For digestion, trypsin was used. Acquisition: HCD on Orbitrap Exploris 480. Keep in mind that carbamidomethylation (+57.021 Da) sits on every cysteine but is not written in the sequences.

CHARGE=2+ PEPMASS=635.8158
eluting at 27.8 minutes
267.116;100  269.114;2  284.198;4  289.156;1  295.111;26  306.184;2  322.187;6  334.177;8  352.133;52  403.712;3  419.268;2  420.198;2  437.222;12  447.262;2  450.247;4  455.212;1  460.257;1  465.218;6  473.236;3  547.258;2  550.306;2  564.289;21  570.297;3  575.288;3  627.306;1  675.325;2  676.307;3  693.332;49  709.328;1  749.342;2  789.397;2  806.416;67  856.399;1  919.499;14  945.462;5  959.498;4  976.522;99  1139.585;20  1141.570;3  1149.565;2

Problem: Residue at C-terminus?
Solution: Arginine [R].

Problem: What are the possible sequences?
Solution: MYGLLENQFR
Probability: 99%
Runners-up: none found

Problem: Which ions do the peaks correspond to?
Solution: 322.187 is y2, 450.247 is y3, 564.289 is y4, 693.332 is y5, 806.416 is y6, 403.712 is y6²⁺, 919.499 is y7, 460.257 is y7²⁺, 976.522 is y8, 1139.585 is y9, 570.297 is y9²⁺, 295.111 is b2, 352.133 is b3, 465.218 is b4, 547.258 is y4-NH3, 675.325 is y5-H2O, 676.307 is y5-NH3, 789.397 is y6-NH3, 959.498 is y8-NH3, 267.116 is a2, 437.222 is a4, 627.306 is precursor-NH3²⁺, 284.198 is internal-GLL, 334.177 is internal-YGL, 447.262 is internal-YGLL